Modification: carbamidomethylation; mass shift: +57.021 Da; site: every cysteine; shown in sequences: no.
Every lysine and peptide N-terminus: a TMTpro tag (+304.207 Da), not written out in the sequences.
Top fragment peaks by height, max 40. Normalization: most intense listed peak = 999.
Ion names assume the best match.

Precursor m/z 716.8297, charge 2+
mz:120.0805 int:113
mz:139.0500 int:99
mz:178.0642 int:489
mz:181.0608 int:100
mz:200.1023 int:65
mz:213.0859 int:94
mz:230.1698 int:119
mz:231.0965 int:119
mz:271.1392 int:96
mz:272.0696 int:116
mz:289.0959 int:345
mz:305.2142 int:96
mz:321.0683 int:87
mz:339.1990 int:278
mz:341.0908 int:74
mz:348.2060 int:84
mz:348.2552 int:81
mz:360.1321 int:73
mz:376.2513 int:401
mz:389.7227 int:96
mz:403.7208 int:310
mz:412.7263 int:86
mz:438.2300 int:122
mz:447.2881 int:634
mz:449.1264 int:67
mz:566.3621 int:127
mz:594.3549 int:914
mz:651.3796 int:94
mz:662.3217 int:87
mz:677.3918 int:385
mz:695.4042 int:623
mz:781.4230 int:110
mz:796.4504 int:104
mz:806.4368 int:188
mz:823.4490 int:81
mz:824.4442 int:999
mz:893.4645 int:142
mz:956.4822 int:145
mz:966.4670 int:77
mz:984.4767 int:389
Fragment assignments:
* 120.0805 = imm. F
* 200.1023 = internal QA
* 213.0859 = internal TE-H2O
* 231.0965 = internal TE
* 271.1392 = y3-H2O
* 289.0959 = internal CQ
* 305.2142 = intact tag
* 321.0683 = internal CC
* 348.2552 = a1
* 360.1321 = internal CQA
* 376.2513 = b1
* 447.2881 = b2
* 449.1264 = internal CCQ
* 566.3621 = a3
* 594.3549 = b3
* 677.3918 = b4-H2O
* 695.4042 = b4
* 796.4504 = a5
* 806.4368 = b5-H2O
* 824.4442 = b5
* 956.4822 = a6
* 966.4670 = b6-H2O
* 984.4767 = b6
Leading candidate: AAFTECCQAA
Estimated probability: 99%
PTMs: only the fixed ones | Monoisotopic mass: 1431.6447 Da | Cleavages seen: 6 of 9 | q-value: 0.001 | From protein: Albumin (ALB, P02768) | Protein positions: 187-196 | Species: Homo sapiens | Measured neutral mass: 1431.645 Da | Peptide ends: one end was not made by the enzyme | Stretches of unproven order: C7-A10

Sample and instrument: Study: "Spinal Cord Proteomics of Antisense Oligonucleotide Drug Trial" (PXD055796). The sample derives from Homo sapiens. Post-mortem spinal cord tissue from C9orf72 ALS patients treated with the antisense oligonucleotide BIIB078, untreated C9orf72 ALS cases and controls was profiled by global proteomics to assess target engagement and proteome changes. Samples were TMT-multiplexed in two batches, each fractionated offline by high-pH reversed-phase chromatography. The sample: run type: fraction series; material: spinal cord tissue; extract: high-pH reversed-phase peptide fraction; fraction: 56. Cleavage enzyme: trypsin. Run on Orbitrap Astral, fragmented with HCD.